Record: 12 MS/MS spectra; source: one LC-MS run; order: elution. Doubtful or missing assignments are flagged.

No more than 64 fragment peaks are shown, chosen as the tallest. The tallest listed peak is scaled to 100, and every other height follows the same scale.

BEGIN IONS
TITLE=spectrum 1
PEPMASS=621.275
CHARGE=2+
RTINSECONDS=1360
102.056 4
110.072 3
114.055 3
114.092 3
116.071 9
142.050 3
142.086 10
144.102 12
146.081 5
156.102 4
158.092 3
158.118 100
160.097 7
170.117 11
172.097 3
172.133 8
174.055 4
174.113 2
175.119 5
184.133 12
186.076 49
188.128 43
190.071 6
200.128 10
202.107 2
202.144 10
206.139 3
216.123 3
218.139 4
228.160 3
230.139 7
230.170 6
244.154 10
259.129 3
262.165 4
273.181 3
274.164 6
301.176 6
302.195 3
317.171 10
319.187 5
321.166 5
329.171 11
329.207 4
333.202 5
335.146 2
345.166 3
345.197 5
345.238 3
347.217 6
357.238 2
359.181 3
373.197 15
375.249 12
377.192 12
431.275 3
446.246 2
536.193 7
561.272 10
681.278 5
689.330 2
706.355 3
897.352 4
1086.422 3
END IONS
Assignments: 175.119 = y1 +R | 335.146 = y2 +C[Carbamidomethyl] | 681.278 = y4 +QW[Dioxidation] | 897.352 = y6 +TD | 345.197 = b1 +[TMT6plex]-D | 446.246 = b2 +T | 561.272 = b3 +D | 689.330 = b4 +Q | 158.092 = y1-NH3 | 536.193 = y3-NH3 | 230.170 = intact tag
Ranked matches: {"[TMT6plex]-DTDQW[Dioxidation]C[Carbamidomethyl]R": "possible, 40%"}
Measured neutral mass: 1240.535 Da

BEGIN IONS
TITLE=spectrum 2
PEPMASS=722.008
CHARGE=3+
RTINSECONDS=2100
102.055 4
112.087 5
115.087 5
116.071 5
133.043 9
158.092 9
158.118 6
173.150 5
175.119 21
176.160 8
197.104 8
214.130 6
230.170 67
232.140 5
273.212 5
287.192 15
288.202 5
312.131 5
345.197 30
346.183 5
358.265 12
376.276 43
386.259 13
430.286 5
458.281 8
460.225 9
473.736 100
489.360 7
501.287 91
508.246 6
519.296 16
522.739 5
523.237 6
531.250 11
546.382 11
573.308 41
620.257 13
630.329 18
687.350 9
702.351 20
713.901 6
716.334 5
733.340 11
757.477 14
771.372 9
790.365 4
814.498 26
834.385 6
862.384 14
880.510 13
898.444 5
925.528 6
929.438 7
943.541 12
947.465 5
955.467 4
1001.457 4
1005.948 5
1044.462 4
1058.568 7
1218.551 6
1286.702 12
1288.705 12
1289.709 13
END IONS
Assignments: 175.119 = y1 +R | 232.140 = y2 +G | 346.183 = y3 +N | 460.225 = y4 +N | 620.257 = y5 +C[Carbamidomethyl] | 733.340 = y6 +I | 473.736 = y8²⁺ +GR | 531.250 = y9²⁺ +N[Deamidated] | 345.197 = b1 +[TMT6plex]-D | 458.281 = b2 +I | 573.308 = b3 +D | 702.351 = b4 +E | 862.384 = b5 +C[Carbamidomethyl] | 1218.551 = b8 +LQN[Deamidated] | 716.334 = b10²⁺ +GR | 158.092 = y1-NH3 | 214.130 = y2-H2O | 929.438 = y8-NH3 | 1044.462 = y9-NH3 | 522.739 = y9-NH3²⁺ | 430.286 = a2 | 834.385 = a5 | 102.055 = E immonium | 112.087 = R-NH3 immonium | 133.043 = C(cam) immonium | 230.170 = intact tag | 523.237 = y9-NH3²⁺+i
Ranked matches: {"[TMT6plex]-DIDEC[Carbamidomethyl]LQN[Deamidated]GRIC[Carbamidomethyl]NNGR": "confident, 99%"}
Modifications: a TMT 6/10/11-plex tag on the N-terminus, carbamidomethylation on C5, deamidation on N8 and carbamidomethylation on C12
Calculated monoisotopic mass: 2163.0000 Da
Protein match: Fibrillin-1 (Fbn1, Q61554)
Measured neutral mass: 2163.002 Da
Order not fixed by the main ion series: L6-Q7, G9-R10

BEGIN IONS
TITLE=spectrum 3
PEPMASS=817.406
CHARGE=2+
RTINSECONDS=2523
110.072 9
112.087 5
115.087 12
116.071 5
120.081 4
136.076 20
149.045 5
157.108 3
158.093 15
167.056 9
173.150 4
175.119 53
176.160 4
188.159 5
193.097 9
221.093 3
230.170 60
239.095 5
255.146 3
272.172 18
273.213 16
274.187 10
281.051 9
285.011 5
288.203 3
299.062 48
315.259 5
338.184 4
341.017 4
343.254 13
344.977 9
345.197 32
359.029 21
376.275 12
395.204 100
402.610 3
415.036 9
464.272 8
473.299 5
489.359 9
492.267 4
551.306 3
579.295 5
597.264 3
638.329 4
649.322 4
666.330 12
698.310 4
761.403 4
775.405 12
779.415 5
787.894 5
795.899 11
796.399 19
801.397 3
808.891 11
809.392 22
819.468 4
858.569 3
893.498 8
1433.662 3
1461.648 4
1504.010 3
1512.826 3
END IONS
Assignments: 175.119 = y1 +R | 338.184 = y2 +Y | 395.204 = y3 +G | 597.264 = y5 +SD | 698.310 = y6 +T | 345.197 = b1 +[TMT6plex]-D | 492.267 = b2 +F | 579.295 = b3 +S | 666.330 = b4 +S | 779.415 = b5 +L | 157.108 = y1-H2O | 158.093 = y1-NH3 | 761.403 = b5-H2O | 464.272 = a2 | 551.306 = a3 | 112.087 = R-NH3 immonium | 120.081 = F immonium | 136.076 = Y immonium | 230.170 = intact tag
Ranked matches: {"[TMT6plex]-DFSSLRTSDGYR as its M+1 isotope": "probable, 90%"}
Modifications: a TMT 6/10/11-plex tag on the N-terminus
Calculated monoisotopic mass: 1631.8106 Da
Protein match: Ubiquitin carboxyl-terminal hydrolase 2 (Usp2, O88623)
Measured neutral mass: 1632.797 Da (M+1 peak)
Order not fixed by the main ion series: S8-D9

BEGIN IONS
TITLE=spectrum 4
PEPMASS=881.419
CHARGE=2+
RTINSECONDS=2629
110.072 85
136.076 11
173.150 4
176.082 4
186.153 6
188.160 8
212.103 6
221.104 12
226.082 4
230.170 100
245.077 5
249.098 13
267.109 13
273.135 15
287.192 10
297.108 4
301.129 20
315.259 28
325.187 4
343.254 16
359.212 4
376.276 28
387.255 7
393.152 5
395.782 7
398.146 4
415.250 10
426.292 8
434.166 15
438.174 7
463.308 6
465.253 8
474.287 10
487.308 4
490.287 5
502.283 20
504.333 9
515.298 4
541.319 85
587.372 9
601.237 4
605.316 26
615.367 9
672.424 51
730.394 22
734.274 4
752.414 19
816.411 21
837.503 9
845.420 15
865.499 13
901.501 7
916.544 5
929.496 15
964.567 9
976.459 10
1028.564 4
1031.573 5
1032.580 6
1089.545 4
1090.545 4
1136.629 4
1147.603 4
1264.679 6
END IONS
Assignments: 297.108 = y2 +YD | 434.166 = y3 +H | 734.274 = y6 +GNE | 343.254 = b1 +[TMT6plex]-I | 490.287 = b2 +M[Oxidation] | 605.316 = b3 +D | 816.411 = b5 +PN | 929.496 = b6 +I | 1028.564 = b7 +V | 426.292 = b2-CH4SO | 541.319 = b3-CH4SO | 752.414 = b5-CH4SO | 865.499 = b6-CH4SO | 964.567 = b7-CH4SO | 1264.679 = b10-CH4SO | 315.259 = a1 | 901.501 = a6 | 325.187 = internal PNI | 438.174 = internal GNEH | 110.072 = H immonium | 136.076 = Y immonium | 230.170 = intact tag
Ranked matches: {"[TMT6plex]-IM[Oxidation]DPNIVGNEHYD": "confident, 99%"}
Modifications: a TMT 6/10/11-plex tag on the N-terminus and oxidation on M2
Calculated monoisotopic mass: 1760.8242 Da
Protein match: ATP synthase F(1) complex catalytic subunit beta, mitochondrial (Atp5f1b, P56480)
Measured neutral mass: 1760.823 Da
Specificity: one end was not made by the enzyme
Order not fixed by the main ion series: P4-N5, G8-E10, Y12-D13

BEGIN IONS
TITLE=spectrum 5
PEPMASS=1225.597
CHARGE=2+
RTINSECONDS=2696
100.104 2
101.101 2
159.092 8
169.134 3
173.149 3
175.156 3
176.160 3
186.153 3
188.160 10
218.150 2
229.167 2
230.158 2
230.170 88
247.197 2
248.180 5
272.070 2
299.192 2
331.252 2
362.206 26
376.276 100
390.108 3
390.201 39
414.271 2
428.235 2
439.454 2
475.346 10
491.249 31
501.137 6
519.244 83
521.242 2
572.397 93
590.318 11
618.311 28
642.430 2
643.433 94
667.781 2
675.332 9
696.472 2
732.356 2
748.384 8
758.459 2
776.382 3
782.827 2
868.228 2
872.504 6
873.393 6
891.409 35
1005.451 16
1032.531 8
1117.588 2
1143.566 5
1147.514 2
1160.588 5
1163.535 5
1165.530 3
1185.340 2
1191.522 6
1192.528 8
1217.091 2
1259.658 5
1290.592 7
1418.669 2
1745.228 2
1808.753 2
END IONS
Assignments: 376.276 = y1 +K[TMT6plex] | 475.346 = y2 +V | 572.397 = y3 +P | 643.433 = y4 +A | 758.459 = y5 +D | 872.504 = y6 +N | 1032.531 = y7 +C[Carbamidomethyl] | 1160.588 = y8 +Q | 1259.658 = y9 +V | 390.201 = b1 +[TMT6plex]-C[Carbamidomethyl] | 519.244 = b2 +E | 618.311 = b3 +V | 675.332 = b4 +G | 776.382 = b5 +T | 891.409 = b6 +N[Deamidated] | 1005.451 = b7 +N | 1191.522 = b8 +W | 1290.592 = b9 +V | 1418.669 = b10 +Q | 1143.566 = y8-NH3 | 873.393 = b6-H2O | 362.206 = a1 | 491.249 = a2 | 590.318 = a3 | 748.384 = a5 | 1163.535 = a8 | 1217.091 = p-NH3²⁺ | 390.108 = internal C[Carbamidomethyl]ND | 159.092 = W immonium | 230.170 = intact tag | 1192.528 = b8+i
Ranked matches: {"[TMT6plex]-C[Carbamidomethyl]EVGTN[Deamidated]NWVQC[Carbamidomethyl]NDAPVK[TMT6plex]": "confident, 99%"}
Modifications: a TMT 6/10/11-plex tag on the N-terminus, carbamidomethylation on C1, deamidation on N6, carbamidomethylation on C11 and a TMT 6/10/11-plex tag on K17
Calculated monoisotopic mass: 2449.1772 Da
Protein match: Myomesin 2 (Myom2, Q14BI5)
Measured neutral mass: 2449.179 Da
Order not fixed by the main ion series: none

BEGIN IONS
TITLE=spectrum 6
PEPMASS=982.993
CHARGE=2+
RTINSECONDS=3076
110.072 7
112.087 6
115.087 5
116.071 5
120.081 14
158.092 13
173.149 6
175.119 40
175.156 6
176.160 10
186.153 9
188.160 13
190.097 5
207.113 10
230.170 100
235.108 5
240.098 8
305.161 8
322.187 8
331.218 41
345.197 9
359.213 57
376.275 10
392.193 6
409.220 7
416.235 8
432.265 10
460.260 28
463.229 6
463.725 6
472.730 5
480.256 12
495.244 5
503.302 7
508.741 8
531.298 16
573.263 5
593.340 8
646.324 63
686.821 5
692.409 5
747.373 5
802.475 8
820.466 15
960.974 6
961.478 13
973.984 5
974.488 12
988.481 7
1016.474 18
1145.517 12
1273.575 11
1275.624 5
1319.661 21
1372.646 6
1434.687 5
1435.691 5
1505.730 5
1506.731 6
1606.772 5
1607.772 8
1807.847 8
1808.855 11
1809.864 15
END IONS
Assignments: 175.119 = y1 +R | 322.187 = y2 +F | 409.220 = y3 +S | 480.256 = y4 +A | 593.340 = y5 +I | 692.409 = y6 +V | 820.466 = y7 +Q | 1319.661 = y12 | 1434.687 = y13 +D | 1505.730 = y14 +A | 1606.772 = y15 +T | 359.213 = b1 +[TMT6plex]-E | 460.260 = b2 +T | 531.298 = b3 +A | 646.324 = b4 +D | 747.373 = b5 +T | 1016.474 = b8 +D[Dehydrated]TA | 1145.517 = b9 +E | 1273.575 = b10 +Q | 1372.646 = b11 +V | 158.092 = y1-NH3 | 305.161 = y2-NH3 | 392.193 = y3-NH3 | 463.229 = y4-NH3 | 331.218 = a1 | 432.265 = a2 | 503.302 = a3 | 988.481 = a8 | 973.984 = p-H2O²⁺ | 974.488 = p-NH3²⁺ | 207.113 = internal SF-CO | 235.108 = internal SF | 112.087 = R-NH3 immonium | 120.081 = F immonium | 230.170 = intact tag | 1435.691 = y13+i | 1506.731 = y14+i | 1607.772 = y15+i
Ranked matches: {"[TMT6plex]-ETADTD[Dehydrated]TAEQVIASFR": "likely, 75%", "[TMT6plex]-ETADTDT[Dehydrated]AEQVIASFR": "unlikely, 10%"}
The peaks do not settle the modification site.
Protein match: Alpha-actinin-2 (Actn2, Q9JI91)
Measured neutral mass: 1963.971 Da

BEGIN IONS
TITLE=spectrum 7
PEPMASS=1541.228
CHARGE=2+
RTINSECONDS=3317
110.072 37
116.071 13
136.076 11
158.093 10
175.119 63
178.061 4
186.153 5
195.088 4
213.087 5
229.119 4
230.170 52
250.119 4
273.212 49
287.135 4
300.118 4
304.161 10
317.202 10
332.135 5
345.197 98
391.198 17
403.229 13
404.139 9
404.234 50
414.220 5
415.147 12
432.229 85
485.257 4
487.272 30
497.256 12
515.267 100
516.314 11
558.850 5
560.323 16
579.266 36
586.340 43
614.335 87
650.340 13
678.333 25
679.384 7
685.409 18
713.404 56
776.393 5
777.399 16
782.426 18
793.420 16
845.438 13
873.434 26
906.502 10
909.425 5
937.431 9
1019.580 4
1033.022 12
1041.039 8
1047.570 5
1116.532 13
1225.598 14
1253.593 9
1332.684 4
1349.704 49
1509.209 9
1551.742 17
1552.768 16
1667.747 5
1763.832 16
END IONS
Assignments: 175.119 = y1 +R | 304.161 = y2 +E | 403.229 = y3 +V | 516.314 = y4 +I | 679.384 = y5 +Y | 793.420 = y6 +N | 906.502 = y7 +I | 1019.580 = y8 +I | 1349.704 = y12 | 776.393 = y14²⁺ +SD | 1763.832 = y16 +PD | 345.197 = b1 +[TMT6plex]-D | 432.229 = b2 +S | 579.266 = b3 +M[Oxidation] | 678.333 = b4 +V | 777.399 = b5 +V | 937.431 = b6 +C[Carbamidomethyl] | 158.093 = y1-NH3 | 287.135 = y2-NH3 | 1332.684 = y12-NH3 | 414.220 = b2-H2O | 515.267 = b3-CH4SO | 614.335 = b4-CH4SO | 713.404 = b5-CH4SO | 873.434 = b6-CH4SO | 1116.532 = b8-CH4SO | 1253.593 = b9-CH4SO | 317.202 = a1 | 404.234 = a2 | 650.340 = a4 | 195.088 = internal GH | 213.087 = internal PD | 229.119 = internal VE | 300.118 = internal PDS | 391.198 = internal INY | 404.139 = internal C[Carbamidomethyl]WG | 415.147 = internal PDSD | 110.072 = H immonium | 136.076 = Y immonium | 230.170 = intact tag
Ranked matches: {"[TMT6plex]-DSM[Oxidation]VVC[Carbamidomethyl]WGHPDSDGGSEIINYIVER as its M+1 isotope": "confident, 99%"}
Modifications: a TMT 6/10/11-plex tag on the N-terminus, oxidation on M3 and carbamidomethylation on C6
Calculated monoisotopic mass: 3079.4218 Da
Protein match: Titin (Ttn, A2ASS6)
Measured neutral mass: 3080.441 Da (M+1 peak)
Order not fixed by the main ion series: W7-H9, P10-D11, S12-D13, G14-E17

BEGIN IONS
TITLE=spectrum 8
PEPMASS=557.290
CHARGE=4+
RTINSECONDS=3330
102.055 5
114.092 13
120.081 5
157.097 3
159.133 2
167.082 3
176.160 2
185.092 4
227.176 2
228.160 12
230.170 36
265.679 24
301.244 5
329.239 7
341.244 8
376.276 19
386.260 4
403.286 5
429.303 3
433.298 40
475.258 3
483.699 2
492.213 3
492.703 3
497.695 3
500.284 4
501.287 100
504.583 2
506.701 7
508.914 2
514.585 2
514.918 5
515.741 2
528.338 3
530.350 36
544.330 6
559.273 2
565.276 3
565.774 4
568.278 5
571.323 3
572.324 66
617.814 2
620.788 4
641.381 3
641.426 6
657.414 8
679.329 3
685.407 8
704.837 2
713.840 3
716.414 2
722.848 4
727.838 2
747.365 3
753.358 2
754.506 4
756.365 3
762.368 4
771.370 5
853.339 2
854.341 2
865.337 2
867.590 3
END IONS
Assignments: 376.276 = y1 +K[TMT6plex] | 433.298 = y2 +G | 530.350 = y3 +P | 265.679 = y3²⁺ | 716.414 = y5 +GE | 515.741 = y7²⁺ +FE[Cation:Ca] | 565.276 = y8²⁺ +V | 679.329 = y10²⁺ +VE | 722.848 = y11²⁺ +S | 771.370 = y12²⁺ +P | 329.239 = b1 +[TMT6plex]-V | 386.260 = b2 +G | 501.287 = b3 +D | 572.324 = b4 +A | 685.407 = b5 +I | 641.381 = y4-H2O | 620.788 = y9-H2O²⁺ | 713.840 = y11-H2O²⁺ | 762.368 = y12-H2O²⁺ | 301.244 = a1 | 544.330 = a4 | 657.414 = a5 | 157.097 = internal PS-CO | 167.082 = internal PS-H2O | 185.092 = internal PS | 475.258 = internal VEVF | 102.055 = E immonium | 120.081 = F immonium | 230.170 = intact tag
Ranked matches: {"[TMT6plex]-VGDAIPSVEVFEGEPGK[TMT6plex] + a calcium ion in place of two protons (+37.947 Da) (site open)": "probable, 90%"}
Protein match: Peroxiredoxin-5, mitochondrial (Prdx5, P99029)
Measured neutral mass: 2225.131 Da

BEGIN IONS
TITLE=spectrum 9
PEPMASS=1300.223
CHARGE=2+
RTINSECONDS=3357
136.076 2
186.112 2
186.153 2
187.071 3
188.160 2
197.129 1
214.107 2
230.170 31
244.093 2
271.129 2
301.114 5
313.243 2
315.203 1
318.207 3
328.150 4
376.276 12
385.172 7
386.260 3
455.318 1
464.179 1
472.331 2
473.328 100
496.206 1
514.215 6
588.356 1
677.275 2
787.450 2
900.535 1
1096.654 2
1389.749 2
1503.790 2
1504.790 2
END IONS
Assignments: 376.276 = y1 +K[TMT6plex] | 473.328 = y2 +P | 588.356 = y3 +D | 787.450 = y5 +AQ | 900.535 = y6 +I | 1096.654 = y8 +PV | 1389.749 = b10 | 1503.790 = b11 +N | 455.318 = y2-H2O | 187.071 = internal GE | 197.129 = internal PV | 244.093 = internal QD | 301.114 = internal GGGE | 136.076 = Y immonium | 230.170 = intact tag | 1504.790 = b11+i
Ranked matches: {"[TMT6plex]-IGGGEYIELK[Succinyl]NPVIAQDPK[TMT6plex]": "unlikely, 35%"}
Measured neutral mass: 2598.431 Da

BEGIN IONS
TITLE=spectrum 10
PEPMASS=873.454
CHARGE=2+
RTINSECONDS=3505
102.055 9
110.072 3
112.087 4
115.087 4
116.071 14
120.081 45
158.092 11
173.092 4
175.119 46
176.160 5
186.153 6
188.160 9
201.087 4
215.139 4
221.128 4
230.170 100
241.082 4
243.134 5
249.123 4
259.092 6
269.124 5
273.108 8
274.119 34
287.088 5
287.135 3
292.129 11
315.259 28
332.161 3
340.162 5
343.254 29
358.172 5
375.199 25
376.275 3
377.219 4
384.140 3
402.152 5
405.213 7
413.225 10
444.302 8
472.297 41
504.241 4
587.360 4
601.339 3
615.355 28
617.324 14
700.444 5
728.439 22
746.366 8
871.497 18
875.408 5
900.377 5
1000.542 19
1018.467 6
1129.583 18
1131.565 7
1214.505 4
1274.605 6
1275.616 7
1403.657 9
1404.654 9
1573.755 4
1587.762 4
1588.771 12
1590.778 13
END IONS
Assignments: 175.119 = y1 +R | 375.199 = y3 +AE | 504.241 = y4 +E | 617.324 = y5 +I | 746.366 = y6 +E | 875.408 = y7 +E | 1018.467 = y8 +E[Methyl] | 1274.605 = y10 +E[Methyl]L | 1403.657 = y11 +E | 343.254 = b1 +[TMT6plex]-I | 472.297 = b2 +E | 615.355 = b3 +E[Methyl] | 728.439 = b4 +L | 871.497 = b5 +E[Methyl] | 1000.542 = b6 +E | 1129.583 = b7 +E | 158.092 = y1-NH3 | 287.135 = y2-NH3 | 358.172 = y3-NH3 | 315.259 = a1 | 444.302 = a2 | 587.360 = a3 | 700.444 = a4 | 173.092 = internal EA-CO | 201.087 = internal EA | 215.139 = internal EI-CO | 241.082 = internal EE-H2O | 243.134 = internal EI | 259.092 = internal EE | 273.108 = internal EE[Methyl] | 384.140 = internal E[Methyl]EE-H2O | 402.152 = internal E[Methyl]EE | 102.055 = E immonium | 112.087 = R-NH3 immonium | 230.170 = intact tag | 1275.616 = y10+i | 1404.654 = y11+i
Ranked matches: {"[TMT6plex]-IEE[Methyl]LE[Methyl]EEIEAER": "possible, 45%", "[TMT6plex]-IEE[Methyl]LE[Methyl]EELEAER": "possible, 45%"}
Mass alone cannot separate the I and L versions.
Measured neutral mass: 1744.893 Da

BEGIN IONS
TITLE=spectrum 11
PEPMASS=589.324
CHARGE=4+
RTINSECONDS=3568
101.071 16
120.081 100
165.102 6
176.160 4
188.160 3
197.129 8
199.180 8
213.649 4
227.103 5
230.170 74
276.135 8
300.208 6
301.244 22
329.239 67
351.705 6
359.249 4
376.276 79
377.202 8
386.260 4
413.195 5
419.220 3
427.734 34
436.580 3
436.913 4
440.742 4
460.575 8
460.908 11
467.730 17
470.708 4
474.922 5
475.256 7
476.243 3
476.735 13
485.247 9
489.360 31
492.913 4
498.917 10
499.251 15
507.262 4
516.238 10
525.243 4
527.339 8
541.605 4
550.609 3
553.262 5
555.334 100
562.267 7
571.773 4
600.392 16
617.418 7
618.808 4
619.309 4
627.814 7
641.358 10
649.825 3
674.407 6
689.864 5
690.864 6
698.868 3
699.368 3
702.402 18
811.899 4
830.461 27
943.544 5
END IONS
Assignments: 376.276 = y1 +K[TMT6plex] | 489.360 = y2 +L | 617.418 = y3 +Q | 507.262 = y7²⁺ | 649.825 = y10²⁺ +IGD | 329.239 = b1 +[TMT6plex]-V | 555.334 = b3 +PE | 702.402 = b4 +F | 830.461 = b5 +Q | 943.544 = b6 +L | 359.249 = y1-NH3 | 600.392 = y3-NH3 | 301.244 = a1 | 527.339 = a3 | 674.407 = a4 | 227.103 = internal PE | 276.135 = internal FQ | 101.071 = Q immonium | 120.081 = F immonium | 230.170 = intact tag
Ranked matches: {"[TMT6plex]-VPEFQLLIGDDATAQLK[TMT6plex] + a potassium ion in place of a proton (+37.956 Da) (site open)": "probable, 90%"}
Protein match: Mannose-6-phosphate isomerase (Mpi, Q924M7)
Measured neutral mass: 2353.267 Da

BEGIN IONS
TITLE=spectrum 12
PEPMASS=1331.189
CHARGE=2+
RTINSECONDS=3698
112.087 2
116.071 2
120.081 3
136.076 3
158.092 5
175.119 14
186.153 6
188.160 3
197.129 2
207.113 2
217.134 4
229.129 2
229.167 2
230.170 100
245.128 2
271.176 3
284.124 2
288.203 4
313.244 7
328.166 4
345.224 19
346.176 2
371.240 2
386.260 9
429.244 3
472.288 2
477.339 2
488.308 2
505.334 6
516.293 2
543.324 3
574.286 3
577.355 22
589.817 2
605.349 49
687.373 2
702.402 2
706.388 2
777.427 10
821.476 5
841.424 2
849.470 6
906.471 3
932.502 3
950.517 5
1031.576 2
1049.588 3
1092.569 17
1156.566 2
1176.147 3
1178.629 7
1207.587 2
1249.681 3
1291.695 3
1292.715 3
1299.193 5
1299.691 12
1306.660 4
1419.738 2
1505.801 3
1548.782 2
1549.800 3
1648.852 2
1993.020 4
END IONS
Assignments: 175.119 = y1 +R | 288.203 = y2 +L | 841.424 = y7 | 1156.566 = y10 +SVE | 605.349 = b2 +[TMT6plex]-FK[Succinyl] | 702.402 = b3 +P | 849.470 = b4 +F | 950.517 = b5 +T | 1049.588 = b6 +V | 1178.629 = b7 +E | 1505.801 = b10 +IVD | 158.092 = y1-NH3 | 271.176 = y2-NH3 | 371.240 = y3-CH4SO | 472.288 = y4-CH4SO | 543.324 = y5-CH4SO | 706.388 = y6-CH4SO | 777.427 = y7-CH4SO | 906.471 = y8-CH4SO | 1092.569 = y10-CH4SO | 1207.587 = y11-CH4SO | 1306.660 = y12-CH4SO | 1419.738 = y13-CH4SO | 1548.782 = y14-CH4SO | 1993.020 = y18-CH4SO | 932.502 = b5-H2O | 1031.576 = b6-H2O | 577.355 = a2 | 821.476 = a4 | 1299.193 = p-CH4SO²⁺ | 328.166 = internal PFT-H2O | 346.176 = internal PFT | 574.286 = internal K[Succinyl]PFT | 687.373 = internal PFTVEI | 112.087 = R-NH3 immonium | 120.081 = F immonium | 136.076 = Y immonium | 230.170 = intact tag | 1299.691 = p-CH4SO²⁺+i
Ranked matches: {"[TMT6plex]-FK[Succinyl]PFTVEIVDSVEAYATM[Oxidation]LR": "probable, 90%"}
Modifications: a TMT 6/10/11-plex tag on the N-terminus, succinylation on K2 and oxidation on M18
Calculated monoisotopic mass: 2660.3610 Da
Protein match: Phosphoglucomutase-1 (Pgm1, Q9D0F9)
Measured neutral mass: 2660.363 Da
Order not fixed by the main ion series: F1-K2, I8-D10, S11-E13, A14-M18

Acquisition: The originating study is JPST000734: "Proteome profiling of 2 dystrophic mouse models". The sample was obtained from Mus musculus. Conditions of this sample: strain: C57BL/6 background; material: tibialis anterior muscle; health: mixed: healthy and Duchenne muscular dystrophy models; time: 16 weeks of age; multiplexed genotypes: wild type, mdx, mdx52 (3 mice each); fraction: IEF fraction 17. Proteolysis was carried out with trypsin. The instrument in this experiment was Q Exactive; ions were fragmented by HCD.